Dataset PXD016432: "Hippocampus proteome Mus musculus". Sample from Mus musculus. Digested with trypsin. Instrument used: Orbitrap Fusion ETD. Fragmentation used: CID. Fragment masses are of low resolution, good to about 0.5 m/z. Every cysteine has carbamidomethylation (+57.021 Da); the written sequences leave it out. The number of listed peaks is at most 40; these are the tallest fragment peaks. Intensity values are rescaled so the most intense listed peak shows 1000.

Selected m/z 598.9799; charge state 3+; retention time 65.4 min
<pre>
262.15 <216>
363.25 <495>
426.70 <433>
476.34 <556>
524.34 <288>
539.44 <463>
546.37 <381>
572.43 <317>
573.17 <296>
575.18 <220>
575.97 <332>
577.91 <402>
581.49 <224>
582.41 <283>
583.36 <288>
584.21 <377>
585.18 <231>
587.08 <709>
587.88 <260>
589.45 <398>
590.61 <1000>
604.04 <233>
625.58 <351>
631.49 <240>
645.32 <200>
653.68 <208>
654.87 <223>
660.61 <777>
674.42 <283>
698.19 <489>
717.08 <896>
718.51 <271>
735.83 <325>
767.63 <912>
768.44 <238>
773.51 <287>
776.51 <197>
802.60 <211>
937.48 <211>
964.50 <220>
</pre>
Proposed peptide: [Carbamyl]-GFGSDKESILELITSR
ID confidence: tentative, 40%
Close rivals: another sequence or form (tentative, 60%)
Fragment assignments:
767.63,b14++
717.08,b13++
660.61,b12++
476.34,y4+
363.25,y3+
539.44,b10++
589.45,y5+
718.51,y6+
604.04,b11++
964.50,b9+
262.15,y2+
645.32,y11++